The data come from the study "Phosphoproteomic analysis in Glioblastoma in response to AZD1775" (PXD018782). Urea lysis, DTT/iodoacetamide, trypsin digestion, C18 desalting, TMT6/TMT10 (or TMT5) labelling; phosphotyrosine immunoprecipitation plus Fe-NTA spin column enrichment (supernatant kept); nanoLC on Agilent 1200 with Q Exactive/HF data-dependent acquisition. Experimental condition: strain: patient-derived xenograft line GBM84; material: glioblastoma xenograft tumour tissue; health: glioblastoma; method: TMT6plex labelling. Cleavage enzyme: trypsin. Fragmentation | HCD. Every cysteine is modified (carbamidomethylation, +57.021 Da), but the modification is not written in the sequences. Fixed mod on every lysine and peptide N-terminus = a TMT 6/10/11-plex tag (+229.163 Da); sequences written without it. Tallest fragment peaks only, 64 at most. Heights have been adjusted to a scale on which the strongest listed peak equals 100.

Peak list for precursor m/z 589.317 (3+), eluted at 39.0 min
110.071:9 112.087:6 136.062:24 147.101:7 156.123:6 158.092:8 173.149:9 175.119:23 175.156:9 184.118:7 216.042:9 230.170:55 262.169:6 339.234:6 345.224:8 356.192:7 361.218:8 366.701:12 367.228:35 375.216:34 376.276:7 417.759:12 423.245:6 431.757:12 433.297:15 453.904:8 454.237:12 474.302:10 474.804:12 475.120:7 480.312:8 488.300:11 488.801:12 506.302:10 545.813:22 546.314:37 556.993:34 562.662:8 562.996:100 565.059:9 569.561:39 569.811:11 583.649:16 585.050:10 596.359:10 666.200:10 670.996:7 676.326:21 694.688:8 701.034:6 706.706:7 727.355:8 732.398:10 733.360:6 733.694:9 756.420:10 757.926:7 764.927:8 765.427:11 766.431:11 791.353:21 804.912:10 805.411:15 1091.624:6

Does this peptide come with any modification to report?
The answer is yes: phosphorylation on Y8.

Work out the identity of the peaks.
110.071 is imm H | 112.087 is imm R-NH3 | 184.118 is b1^2+ | 216.042 is imm Y(ph) | 230.170 is whole tag | 262.169 is b2^2+ | 339.234 is a1 | 366.701 is b4-NH3^2+ | 367.228 is b1 | 375.216 is b4^2+ | 376.276 is y1 | 423.245 is b5-NH3^2+ | 431.757 is b5^2+ | 433.297 is y2 | 488.300 is b6^2+ | 488.801 is b6^2+ isotope | 506.302 is b2-NH3 | 545.813 is b7^2+ | 676.326 is y3 | 732.398 is b4-NH3 | 791.353 is y4

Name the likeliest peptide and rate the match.
HRPELIDY[Phospho]GK
Match confidence: 99%